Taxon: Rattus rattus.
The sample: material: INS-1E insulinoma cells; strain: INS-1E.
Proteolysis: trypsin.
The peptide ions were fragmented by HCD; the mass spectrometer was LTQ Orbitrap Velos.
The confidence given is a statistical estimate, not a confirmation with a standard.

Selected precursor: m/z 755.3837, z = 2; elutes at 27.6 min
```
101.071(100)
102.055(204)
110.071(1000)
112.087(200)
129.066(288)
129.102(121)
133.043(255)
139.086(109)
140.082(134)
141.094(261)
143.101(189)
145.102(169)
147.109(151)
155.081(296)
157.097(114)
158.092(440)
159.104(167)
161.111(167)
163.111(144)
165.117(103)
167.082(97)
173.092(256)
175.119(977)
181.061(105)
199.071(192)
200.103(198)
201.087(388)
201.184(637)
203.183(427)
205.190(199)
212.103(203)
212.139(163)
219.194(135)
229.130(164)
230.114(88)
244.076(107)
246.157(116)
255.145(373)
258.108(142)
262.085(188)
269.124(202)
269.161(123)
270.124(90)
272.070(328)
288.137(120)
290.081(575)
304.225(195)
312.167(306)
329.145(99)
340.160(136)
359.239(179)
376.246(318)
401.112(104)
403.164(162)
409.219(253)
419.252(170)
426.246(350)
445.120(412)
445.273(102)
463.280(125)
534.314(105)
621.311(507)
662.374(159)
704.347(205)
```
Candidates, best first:
1. (itraq8)-ASAAGAEC(cam)ELAR (0.99)
Chemical formula: C54[13C]7H104N19[15N]O22S; Calculated mass: 1508.7560 Da; Error: -2.1 ppm; Intensity explained: 22%; Observed mass: 1508.753 Da; Residues whose order the peaks leave open: A4-G5, A6-E9
Ion assignments:
102.06	imm E
112.09	imm R-NH3
133.04	imm C(cam)
158.09	y(1)-NH3
175.12	y(1)
229.13	y(2)-NH3
246.16	y(2)
359.24	y(3)
376.25	b(1)
445.27	b(2)-H2O
463.28	b(2)
534.31	b(3)
662.37	b(5)